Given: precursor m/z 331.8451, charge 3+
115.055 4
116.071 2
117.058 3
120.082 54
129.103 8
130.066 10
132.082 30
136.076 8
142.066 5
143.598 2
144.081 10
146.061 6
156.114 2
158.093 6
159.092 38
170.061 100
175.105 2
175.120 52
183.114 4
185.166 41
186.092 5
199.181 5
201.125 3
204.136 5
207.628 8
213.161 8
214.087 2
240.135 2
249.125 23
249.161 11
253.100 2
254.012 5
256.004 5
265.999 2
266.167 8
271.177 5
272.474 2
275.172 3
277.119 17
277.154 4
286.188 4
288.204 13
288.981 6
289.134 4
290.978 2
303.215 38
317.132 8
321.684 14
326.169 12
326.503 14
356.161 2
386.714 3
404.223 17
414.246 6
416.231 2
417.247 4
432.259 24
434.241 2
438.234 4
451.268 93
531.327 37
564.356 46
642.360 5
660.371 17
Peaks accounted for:
  175.120 y1 +R
  303.215 y2 +K
  432.259 y3 +E
  531.327 y4 +V
  266.167 y4^2
  660.371 y5 +E
  404.223 y6^2 +F
  158.093 y1-17
  286.188 y2-17
  143.598 y2-17^2
  414.246 y3-18
  207.628 y3-18^2
  642.360 y5-18
  321.684 y5-18^2
  326.169 precursor-17^3
  120.082 immonium F
  159.092 immonium W
  326.503 precursor-17^3 isotope
Top hit: WFEVEKR (confidence 99%)
Modifications: none
Molecular formula: C47H68N12O12
Error: +5.5 ppm
Share of listed intensity explained: 40%
Protein: Dedicator of cytokinesis protein 4 (DOCK4, Q8N1I0)
Location: 1455-1461
Organism: Homo sapiens

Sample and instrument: Sample: Homo sapiens. Cleaved with trypsin. Fragmentation | HCD.